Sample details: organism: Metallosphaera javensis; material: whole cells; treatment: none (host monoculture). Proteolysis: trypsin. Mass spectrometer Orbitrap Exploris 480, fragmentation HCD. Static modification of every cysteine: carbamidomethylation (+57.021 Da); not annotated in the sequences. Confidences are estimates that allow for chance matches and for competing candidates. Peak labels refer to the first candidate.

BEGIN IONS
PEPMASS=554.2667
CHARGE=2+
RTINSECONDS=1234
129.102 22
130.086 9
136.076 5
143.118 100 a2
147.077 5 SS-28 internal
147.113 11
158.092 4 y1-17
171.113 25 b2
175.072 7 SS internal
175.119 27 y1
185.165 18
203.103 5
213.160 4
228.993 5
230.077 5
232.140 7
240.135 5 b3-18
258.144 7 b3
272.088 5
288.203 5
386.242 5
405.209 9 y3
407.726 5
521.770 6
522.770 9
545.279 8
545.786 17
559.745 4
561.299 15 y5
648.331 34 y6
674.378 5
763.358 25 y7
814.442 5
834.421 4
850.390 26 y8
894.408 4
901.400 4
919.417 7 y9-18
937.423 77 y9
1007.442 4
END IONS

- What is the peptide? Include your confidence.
  GISSDSGVTER
Estimated confidence: very high